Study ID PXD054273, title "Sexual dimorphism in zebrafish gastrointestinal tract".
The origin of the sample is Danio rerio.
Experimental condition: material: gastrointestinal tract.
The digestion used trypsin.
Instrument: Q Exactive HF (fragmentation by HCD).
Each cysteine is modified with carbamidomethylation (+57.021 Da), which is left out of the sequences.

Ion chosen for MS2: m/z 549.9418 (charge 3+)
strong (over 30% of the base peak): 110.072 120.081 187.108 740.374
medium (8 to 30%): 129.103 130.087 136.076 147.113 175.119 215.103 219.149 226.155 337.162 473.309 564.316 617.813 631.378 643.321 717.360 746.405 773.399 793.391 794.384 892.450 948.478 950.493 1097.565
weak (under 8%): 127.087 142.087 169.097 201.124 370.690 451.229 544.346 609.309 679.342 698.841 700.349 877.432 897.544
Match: DVAQHFGFDSAAAALK
P(correct): 99%
Formula: C74H110N20O23
Error: -1.0 ppm
Matched intensity: 55%
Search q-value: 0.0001
Protein: Ketohexokinase isoform X1 (khk, A0A8M9PE63)
Position in protein: 239-254
Species: Danio rerio
Neutral mass: 1646.804 Da
Order not shown by the fragments: D1-V2, A3-Q4, G7-F8, A12-L15
Fragment matches:
| m/z | ion |
|---|---|
| 147.113 | y1 |
| 473.309 | y5 |
| 544.346 | y6 |
| 631.378 | y7 |
| 746.405 | y8 |
| 950.493 | y10 |
| 1097.565 | y11 |
| 617.813 | y12 2+ |
| 717.360 | y14 2+ |
| 215.103 | b2 |
| 129.103 | y1-H2O |
| 130.087 | y1-NH3 |
| 187.108 | a2 |
| 337.162 | AQH internal |
| 110.072 | H immonium |
| 120.081 | F immonium |